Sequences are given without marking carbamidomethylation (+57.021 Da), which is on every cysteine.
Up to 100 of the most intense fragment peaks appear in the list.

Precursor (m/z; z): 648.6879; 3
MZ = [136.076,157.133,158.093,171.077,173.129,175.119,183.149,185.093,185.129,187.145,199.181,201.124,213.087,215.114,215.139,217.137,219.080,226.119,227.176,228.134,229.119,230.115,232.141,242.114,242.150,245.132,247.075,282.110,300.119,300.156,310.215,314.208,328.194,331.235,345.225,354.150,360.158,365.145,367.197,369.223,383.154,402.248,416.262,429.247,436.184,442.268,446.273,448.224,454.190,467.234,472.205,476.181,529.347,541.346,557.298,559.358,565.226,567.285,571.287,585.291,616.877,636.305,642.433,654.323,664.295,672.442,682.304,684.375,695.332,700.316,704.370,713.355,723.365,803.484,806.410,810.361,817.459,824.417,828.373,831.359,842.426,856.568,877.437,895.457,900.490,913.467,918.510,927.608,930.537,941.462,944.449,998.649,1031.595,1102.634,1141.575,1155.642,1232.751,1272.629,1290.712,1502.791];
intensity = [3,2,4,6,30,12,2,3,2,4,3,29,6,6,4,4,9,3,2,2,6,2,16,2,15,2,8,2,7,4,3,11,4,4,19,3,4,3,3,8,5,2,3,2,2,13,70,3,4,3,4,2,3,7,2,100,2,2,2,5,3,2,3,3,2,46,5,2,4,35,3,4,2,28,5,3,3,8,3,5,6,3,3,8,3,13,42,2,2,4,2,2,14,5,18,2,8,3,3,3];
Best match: TVLQPDSTALDMLLTLGR - very high, 99%
Mods: none
Molecular formula: C84H146N22O28S
Matched intensity: 76%
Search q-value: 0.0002
Order taken from the database: T1-V2, P5-D6, S7-T8
Assignments: {"y5": 559.358, "y4": 446.273, "y6": 672.442, "y8": 918.510, "a2": 173.129, "b2": 201.124, "y7": 803.484, "y3": 345.225, "b11": 1141.575, "y2": 232.141, "LQ internal": 242.150, "y9": 1031.595, "b4": 442.268, "b9": 913.467, "y1": 175.119, "b3": 314.208, "DM-CO internal": 219.080, "b9-H2O": 895.457, "b8-H2O": 824.417, "DM internal": 247.075, "PDS internal": 300.119, "y5-H2O": 541.346, "LD internal": 229.119, "y2-NH3": 215.114, "PD internal": 213.087, "b8": 842.426, "PDSTAL internal": 585.291, "y10": 1102.634, "ML-CO internal": 217.137, "ALD internal": 300.156, "y1-NH3": 158.093, "PDSTA internal": 472.205, "LDM internal": 360.158, "LT-CO internal": 187.145, "LT internal": 215.139, "QP internal": 226.119, "b12": 1272.629, "LL-CO internal": 199.181, "y14": 1502.791, "y12": 1290.712, "PD-CO internal": 185.093, "ML internal": 245.132, "AL-CO internal": 157.133, "PDS-H2O internal": 282.110, "y7^2+": 402.248, "y4-NH3": 429.247, "LL internal": 227.176, "AL internal": 185.129, "b7-H2O": 723.365}

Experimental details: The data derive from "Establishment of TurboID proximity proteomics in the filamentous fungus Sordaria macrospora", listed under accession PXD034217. The sample derives from Sordaria macrospora. Sample conditions: material: mycelium; medium: Sordaria Westergaard's medium with 50 nM biotin and 40 mg/L arginine; time: 4 days growth; treatment: biotin boost 10 µM, 30 min; extract: biotin affinity purification (Strep-Tactin). Proteins were digested with trypsin. MS instrument: Q Exactive HF. These are deconvoluted peaks, so an ion of higher charge, the precursor included, can appear at its 1+ m/z.